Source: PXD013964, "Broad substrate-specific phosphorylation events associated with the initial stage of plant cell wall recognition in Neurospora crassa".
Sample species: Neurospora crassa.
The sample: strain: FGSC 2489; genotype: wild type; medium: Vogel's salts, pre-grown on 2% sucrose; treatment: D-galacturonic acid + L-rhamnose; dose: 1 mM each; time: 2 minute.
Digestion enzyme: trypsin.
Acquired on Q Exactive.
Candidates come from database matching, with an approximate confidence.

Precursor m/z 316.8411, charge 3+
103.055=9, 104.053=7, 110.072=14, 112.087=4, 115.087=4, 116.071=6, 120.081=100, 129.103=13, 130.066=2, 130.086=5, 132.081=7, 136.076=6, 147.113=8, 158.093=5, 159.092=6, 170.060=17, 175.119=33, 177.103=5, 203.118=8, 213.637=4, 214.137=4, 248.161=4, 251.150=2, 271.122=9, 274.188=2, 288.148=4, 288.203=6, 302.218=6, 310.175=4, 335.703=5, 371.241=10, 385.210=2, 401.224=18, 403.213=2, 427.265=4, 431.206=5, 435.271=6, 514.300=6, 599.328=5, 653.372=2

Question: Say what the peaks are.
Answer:
mz,ion
175.12,y1
274.19,y2
371.24,y3
514.30,y4
335.70,y5++
401.22,y6++
158.09,y1-NH3
653.37,y5-NH3
288.15,MR internal
431.21,MRE[+14.0157] internal
104.05,imm(M)
112.09,imm(R-NH3)
120.08,imm(F)

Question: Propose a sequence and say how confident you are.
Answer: {"FMRE[+14.0157]PVR": "85%"}

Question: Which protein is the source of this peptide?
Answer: ATP-dependent RNA helicase eIF4A (tif-1, Q7RV88), residues 218 to 224.